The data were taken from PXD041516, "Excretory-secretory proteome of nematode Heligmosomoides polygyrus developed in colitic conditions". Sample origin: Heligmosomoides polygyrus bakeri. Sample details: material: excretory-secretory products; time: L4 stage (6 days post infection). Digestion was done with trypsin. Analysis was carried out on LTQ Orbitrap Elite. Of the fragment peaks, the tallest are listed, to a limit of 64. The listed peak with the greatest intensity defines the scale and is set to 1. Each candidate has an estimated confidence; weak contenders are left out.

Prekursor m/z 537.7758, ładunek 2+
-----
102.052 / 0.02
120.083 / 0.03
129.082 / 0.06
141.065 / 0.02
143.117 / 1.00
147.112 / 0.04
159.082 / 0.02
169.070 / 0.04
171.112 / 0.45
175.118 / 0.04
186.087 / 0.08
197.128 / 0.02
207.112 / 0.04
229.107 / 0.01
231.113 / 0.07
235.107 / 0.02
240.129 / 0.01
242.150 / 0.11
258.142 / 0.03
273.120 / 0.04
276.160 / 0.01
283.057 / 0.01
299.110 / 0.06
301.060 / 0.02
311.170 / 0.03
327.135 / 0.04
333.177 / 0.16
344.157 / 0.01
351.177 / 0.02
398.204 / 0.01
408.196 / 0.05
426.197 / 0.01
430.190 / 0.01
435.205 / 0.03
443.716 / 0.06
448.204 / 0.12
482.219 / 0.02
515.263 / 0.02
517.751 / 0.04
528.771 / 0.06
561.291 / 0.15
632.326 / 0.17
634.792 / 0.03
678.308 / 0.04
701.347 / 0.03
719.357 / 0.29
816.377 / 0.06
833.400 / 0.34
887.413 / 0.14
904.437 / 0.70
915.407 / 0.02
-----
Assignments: y_1 = 147.112; y_3 = 333.177; y_4 = 448.204; y_5 = 561.291; y_6 = 632.326; y_7 = 719.357; y_8 = 833.400; y_9 = 904.437; b_2 = 171.112; b_3 = 242.150; y_2-H2O = 258.142; y_4-H2O = 430.190; y_7-H2O = 701.347; y_7-H2O^2+ = 351.177; y_8-NH3 = 816.377; y_8-H2O^2+ = 408.196; y_9-NH3 = 887.413; y_9-H2O^2+ = 443.716; b_5-NH3 = 426.197; a_2 = 143.117; precursor-H2O^2+ = 528.771; internal AN = 186.087; internal ANS = 273.120; internal ANSA = 344.157
Proposed peptide: GIANSALDGEK (likely)
Neutral mass: 1073.537 Da